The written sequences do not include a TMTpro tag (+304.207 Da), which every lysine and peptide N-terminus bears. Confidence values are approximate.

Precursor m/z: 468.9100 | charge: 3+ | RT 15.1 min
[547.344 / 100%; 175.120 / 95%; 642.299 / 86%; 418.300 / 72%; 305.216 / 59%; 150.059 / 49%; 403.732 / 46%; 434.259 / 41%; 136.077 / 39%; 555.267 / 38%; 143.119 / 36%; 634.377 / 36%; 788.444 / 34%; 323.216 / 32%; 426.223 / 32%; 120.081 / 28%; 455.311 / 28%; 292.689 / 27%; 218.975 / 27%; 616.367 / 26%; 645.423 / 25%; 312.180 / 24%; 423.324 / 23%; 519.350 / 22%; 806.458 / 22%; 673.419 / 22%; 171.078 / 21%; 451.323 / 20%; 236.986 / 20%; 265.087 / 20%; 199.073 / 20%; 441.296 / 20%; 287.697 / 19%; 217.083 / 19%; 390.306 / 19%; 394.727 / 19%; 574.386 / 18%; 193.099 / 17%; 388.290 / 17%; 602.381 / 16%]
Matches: {"LESESENHR": 0.99}
Modified residues: only the fixed ones; Calculated monoisotopic mass: 1403.6966 Da; Share of listed intensity explained: 49%; Backbone bonds with an ion: 8 of 8; From protein: Histone-lysine N-methyltransferase ASH1L (Ash1l, Q99MY8); Species: Mus musculus; Measured neutral mass: 1403.708 Da; Residues whose order the peaks leave open: none
Peaks accounted for: y1 +R (175.120); y2 +H (312.180); y3 +N (426.223); y4 +E (555.267); y5 +S (642.299); b1 +L (418.300); b2 +E (547.344); b3 +S (634.377); b3-H2O (616.367); a1 (390.306); a2 (519.350); ES-H2O internal (199.073); ES internal (217.083); intact tag (305.216)

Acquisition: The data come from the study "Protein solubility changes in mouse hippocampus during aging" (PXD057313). Sample source (organism): Mus musculus. Digest: trypsin. Acquisition: HCD on Orbitrap Exploris 480.